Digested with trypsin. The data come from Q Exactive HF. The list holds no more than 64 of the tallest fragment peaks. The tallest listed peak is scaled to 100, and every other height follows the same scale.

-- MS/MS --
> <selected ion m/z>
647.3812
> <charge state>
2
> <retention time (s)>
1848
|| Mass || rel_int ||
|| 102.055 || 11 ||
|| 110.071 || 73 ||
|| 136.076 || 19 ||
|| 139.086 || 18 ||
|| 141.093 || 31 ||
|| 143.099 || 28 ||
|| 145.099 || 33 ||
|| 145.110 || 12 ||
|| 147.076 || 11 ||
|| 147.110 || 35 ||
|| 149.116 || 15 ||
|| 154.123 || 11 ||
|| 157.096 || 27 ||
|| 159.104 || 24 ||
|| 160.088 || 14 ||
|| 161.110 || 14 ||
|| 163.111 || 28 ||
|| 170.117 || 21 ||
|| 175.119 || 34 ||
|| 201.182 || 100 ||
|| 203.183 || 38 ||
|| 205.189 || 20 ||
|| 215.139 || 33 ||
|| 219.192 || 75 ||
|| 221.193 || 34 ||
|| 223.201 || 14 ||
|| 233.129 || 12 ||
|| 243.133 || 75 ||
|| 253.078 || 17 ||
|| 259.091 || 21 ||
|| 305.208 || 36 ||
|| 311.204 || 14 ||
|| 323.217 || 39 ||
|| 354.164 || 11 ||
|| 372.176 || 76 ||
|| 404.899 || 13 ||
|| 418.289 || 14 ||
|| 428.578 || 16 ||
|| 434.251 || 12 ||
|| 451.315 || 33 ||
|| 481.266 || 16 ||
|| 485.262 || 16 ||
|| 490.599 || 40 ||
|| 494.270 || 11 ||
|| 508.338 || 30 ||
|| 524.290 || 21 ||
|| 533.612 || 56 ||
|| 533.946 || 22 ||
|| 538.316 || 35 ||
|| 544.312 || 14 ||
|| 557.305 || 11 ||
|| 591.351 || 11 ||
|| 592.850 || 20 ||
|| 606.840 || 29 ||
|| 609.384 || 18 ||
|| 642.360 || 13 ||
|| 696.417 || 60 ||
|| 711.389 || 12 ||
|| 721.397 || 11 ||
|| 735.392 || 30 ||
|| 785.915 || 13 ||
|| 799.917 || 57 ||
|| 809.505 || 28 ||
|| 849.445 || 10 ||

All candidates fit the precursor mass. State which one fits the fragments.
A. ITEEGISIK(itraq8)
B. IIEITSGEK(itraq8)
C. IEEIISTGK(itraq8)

Answer: C (IEEIISTGK(itraq8)). Ion matches (b and y): 2 for A, 1 for B and 8 for C.

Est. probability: 0.99
Peaks accounted for:
| m/z | ion |
|---|---|
| 372.176 | b(3) |
| 243.133 | b(2) |
| 696.417 | y(4) |
| 215.139 | a(2) |
| 451.315 | y(1) |
| 508.338 | y(2) |
| 809.505 | y(5) |
| 609.384 | y(3) |
| 485.262 | b(4) |
| 354.164 | b(3)-H2O |
| 102.055 | E immonium |